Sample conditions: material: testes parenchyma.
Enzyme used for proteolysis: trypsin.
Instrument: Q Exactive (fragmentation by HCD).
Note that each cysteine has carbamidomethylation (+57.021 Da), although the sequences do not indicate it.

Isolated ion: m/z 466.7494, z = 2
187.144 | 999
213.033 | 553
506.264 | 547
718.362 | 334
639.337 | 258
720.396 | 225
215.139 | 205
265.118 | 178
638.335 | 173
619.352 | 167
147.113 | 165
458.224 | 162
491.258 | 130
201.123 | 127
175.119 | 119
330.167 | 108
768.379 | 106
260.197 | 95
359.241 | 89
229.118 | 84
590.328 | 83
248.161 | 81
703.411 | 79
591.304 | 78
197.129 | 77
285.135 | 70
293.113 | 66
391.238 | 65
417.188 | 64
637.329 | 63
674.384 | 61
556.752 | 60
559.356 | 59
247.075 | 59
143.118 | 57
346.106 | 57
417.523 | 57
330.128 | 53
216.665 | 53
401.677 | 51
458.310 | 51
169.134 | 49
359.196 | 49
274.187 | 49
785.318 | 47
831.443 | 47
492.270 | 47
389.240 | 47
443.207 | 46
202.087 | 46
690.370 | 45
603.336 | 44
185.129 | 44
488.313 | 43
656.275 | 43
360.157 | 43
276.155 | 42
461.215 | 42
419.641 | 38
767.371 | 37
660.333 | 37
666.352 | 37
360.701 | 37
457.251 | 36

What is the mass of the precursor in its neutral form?
Neutral mass = 2 × (m/z − 1.00728) = 931.484 Da.

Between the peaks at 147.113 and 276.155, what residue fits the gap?
For a gap of 129.042, the match is glutamate (E), with residue mass 129.043.

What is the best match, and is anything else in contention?
1. TLDDVIEK (almost certain, 99%)

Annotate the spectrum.
y1 (147.113), a2 (187.144), b2-H2O (197.129), b2 (215.139), y2 (276.155), DDV internal (330.128), b3 (330.167), y3 (389.240), y4 (488.313), y5 (603.336), b6-H2O (639.337), y6 (718.362), b7-H2O (768.379), y7 (831.443)

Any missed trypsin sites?
No missed cleavages.

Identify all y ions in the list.
y1, y2, y3, y4, y5, y6 and y7.